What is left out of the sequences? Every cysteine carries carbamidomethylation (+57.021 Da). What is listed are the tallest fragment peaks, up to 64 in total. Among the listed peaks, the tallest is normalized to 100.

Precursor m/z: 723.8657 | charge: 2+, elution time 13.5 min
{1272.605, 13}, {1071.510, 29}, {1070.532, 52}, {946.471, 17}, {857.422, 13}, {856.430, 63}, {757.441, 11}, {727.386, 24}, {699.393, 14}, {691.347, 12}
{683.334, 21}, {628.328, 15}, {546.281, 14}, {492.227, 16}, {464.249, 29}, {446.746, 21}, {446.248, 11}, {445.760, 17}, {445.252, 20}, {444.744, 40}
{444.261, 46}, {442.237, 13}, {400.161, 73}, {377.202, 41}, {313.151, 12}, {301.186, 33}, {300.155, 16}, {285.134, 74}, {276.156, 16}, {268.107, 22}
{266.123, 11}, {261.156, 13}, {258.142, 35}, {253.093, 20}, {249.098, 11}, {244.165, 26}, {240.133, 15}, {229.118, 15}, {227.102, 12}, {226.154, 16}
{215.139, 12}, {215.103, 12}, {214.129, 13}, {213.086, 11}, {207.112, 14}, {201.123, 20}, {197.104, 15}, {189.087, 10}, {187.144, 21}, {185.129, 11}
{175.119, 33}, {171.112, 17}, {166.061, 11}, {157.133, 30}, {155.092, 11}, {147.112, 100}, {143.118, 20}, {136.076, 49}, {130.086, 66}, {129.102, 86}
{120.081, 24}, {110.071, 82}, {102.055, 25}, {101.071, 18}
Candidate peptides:
* GRVEWVEVDTEK: confident
PTMs: none
Molecular formula: C63H99N17O22
Calculated mass: 1445.7151 Da
Precursor mass error: +1.2 ppm
Matched intensity: 35%
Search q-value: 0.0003
Stretches of unproven order: G1-R2, V3-E4
Ions assigned: 102.055 = immonium E; 129.102 = y1-H2O; 130.086 = y1-NH3; 147.112 = y1; 197.104 = b2-NH3; 214.129 = b2; 258.142 = y2-H2O; 276.156 = y2; 377.202 = y3; 442.237 = b4; 492.227 = y4; 628.328 = b5; 699.393 = a6; 727.386 = b6; 856.430 = b7; 1070.532 = b9

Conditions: Proteins were cut into peptides with trypsin. Fragmentation was carried out by HCD, with Q Exactive as the instrument.